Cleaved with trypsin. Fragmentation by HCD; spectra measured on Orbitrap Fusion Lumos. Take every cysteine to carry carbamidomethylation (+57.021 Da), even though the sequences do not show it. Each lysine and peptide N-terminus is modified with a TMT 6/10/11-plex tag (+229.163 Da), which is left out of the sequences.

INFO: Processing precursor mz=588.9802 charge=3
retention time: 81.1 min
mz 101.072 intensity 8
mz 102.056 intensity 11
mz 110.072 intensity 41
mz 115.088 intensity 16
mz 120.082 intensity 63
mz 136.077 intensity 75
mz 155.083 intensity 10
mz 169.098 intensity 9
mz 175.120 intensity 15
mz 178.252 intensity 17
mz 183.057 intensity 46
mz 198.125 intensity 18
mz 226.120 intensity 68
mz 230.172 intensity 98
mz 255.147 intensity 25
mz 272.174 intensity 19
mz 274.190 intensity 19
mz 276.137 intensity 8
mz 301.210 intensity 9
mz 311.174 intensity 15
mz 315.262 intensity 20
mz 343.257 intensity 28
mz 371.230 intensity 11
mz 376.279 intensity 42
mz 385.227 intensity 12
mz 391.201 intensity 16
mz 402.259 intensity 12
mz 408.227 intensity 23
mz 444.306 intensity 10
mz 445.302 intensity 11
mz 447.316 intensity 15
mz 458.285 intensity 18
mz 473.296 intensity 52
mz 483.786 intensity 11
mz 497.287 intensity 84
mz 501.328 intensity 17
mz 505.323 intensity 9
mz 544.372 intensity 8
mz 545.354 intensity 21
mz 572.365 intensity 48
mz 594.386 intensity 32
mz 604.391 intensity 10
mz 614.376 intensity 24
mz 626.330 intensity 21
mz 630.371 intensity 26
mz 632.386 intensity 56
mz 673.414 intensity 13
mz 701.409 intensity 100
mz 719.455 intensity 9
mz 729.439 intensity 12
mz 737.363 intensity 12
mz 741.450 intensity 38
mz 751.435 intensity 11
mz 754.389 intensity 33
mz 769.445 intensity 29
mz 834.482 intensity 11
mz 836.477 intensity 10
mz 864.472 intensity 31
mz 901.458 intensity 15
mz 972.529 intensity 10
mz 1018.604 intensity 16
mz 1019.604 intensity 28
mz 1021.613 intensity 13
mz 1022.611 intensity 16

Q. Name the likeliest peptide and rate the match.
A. ATAVEYFQEPQPR, probability 0.99

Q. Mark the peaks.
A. b5 at 701.409, intact tag at 230.172, y4 at 497.287, Imm-Y at 136.077, Imm-F at 120.082, b3 at 473.296, b4 at 572.365, y6 at 754.389, b6 at 864.472, y2-NH3 at 255.147, y5 at 626.330, y2 at 272.174, y7 at 901.458, y1 at 175.120, a5 at 673.414, b2 at 402.259, y6-NH3 at 737.363, a3 at 445.302, Imm-E at 102.056, a6 at 836.477, b1 at 301.210, Imm-Q at 101.072, a4 at 544.372

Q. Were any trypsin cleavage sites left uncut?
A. Count: 0.

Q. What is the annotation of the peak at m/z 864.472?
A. m/z 864.472 is due to b6, that is, the first 6 residues (ATAVEY), charge 1+.

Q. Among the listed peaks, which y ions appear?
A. y1, y2, y4, y5, y6 and y7.